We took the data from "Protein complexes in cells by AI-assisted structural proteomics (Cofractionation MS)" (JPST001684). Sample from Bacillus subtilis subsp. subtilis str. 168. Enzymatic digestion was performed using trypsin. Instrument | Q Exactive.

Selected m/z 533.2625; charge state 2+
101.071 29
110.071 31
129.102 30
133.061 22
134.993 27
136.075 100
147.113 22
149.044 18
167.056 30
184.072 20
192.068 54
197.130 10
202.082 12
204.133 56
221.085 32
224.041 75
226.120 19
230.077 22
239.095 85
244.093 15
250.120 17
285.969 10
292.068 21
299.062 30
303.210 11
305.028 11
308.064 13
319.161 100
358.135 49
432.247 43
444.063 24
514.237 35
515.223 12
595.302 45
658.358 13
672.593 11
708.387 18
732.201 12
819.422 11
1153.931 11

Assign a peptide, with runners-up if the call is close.
NDQLYIN[+0.9840]GK
ID confidence: 99%

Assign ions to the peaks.
- 147.113: y1
- 204.133: y2
- 319.161: y3
- 432.247: y4
- 595.302: y5
- 708.387: y6
- 230.077: b2
- 358.135: b3
- 129.102: y1-H2O
- 819.422: y7-NH3
- 202.082: a2
- 101.071: imm. Q
- 136.075: imm. Y

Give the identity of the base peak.
m/z 319.161 = y3; the last 3 residues (NGK), charge 1+.